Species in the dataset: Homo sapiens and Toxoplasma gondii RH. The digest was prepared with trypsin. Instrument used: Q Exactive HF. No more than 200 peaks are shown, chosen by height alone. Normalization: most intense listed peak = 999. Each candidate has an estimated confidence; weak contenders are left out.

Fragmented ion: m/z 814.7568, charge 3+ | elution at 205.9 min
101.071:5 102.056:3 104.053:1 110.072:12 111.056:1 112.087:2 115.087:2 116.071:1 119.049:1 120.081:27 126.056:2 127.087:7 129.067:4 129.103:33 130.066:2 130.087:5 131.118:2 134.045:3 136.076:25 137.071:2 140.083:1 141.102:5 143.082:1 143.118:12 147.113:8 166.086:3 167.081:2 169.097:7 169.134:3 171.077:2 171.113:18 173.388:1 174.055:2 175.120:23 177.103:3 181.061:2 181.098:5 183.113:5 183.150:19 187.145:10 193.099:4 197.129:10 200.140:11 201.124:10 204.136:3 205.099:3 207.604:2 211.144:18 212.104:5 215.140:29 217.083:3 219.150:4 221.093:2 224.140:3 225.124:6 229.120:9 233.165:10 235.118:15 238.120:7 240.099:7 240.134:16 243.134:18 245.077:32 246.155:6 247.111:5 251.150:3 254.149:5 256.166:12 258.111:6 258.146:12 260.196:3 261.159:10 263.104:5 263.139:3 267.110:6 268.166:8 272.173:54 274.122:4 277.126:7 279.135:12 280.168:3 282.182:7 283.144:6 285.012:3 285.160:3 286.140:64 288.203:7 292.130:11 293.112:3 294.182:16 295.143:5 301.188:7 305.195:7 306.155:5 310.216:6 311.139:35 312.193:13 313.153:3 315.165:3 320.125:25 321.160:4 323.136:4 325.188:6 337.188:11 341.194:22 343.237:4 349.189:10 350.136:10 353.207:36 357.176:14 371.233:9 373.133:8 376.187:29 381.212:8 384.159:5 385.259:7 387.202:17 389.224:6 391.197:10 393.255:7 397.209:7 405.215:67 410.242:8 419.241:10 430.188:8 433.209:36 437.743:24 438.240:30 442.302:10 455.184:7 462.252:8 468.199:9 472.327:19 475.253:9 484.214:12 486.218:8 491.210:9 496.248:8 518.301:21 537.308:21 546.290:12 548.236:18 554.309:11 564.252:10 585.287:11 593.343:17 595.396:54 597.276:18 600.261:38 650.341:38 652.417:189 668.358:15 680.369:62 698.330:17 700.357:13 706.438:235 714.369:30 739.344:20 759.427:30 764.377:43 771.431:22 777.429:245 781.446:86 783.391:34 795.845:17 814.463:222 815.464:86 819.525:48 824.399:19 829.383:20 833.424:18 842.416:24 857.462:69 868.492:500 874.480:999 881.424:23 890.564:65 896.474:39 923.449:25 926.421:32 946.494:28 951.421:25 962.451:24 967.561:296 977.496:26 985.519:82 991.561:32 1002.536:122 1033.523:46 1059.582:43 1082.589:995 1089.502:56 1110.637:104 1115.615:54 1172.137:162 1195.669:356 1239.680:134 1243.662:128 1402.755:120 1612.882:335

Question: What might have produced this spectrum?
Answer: GLSLVEDQLDEQLQPPSGVVYR [99%]

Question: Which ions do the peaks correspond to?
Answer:
- immonium Q, 101.071
- immonium E, 102.056
- immonium R-NH3, 112.087
- immonium Y, 136.076
- a2+, 143.118
- b2+, 171.113
- y1+, 175.120
- b3-H2O+, 240.134
- internal-GVV, 256.166
- b3+, 258.146
- y2-NH3+, 321.160
- a4+, 343.237
- internal-DQL, 357.176
- b4+, 371.233
- internal-EDQ, 373.133
- y3-H2O+, 419.241
- y8++, 437.743
- internal-EDQL, 486.218
- internal-PPSGVV, 537.308
- y5+, 593.343
- y6+, 680.369
- b7+, 714.369
- y7-H2O+, 759.427
- y7+, 777.429
- b8+, 842.416
- y8-NH3+, 857.462
- y8+, 874.480
- y9-NH3+, 985.519
- y9+, 1002.536
- y10+, 1115.615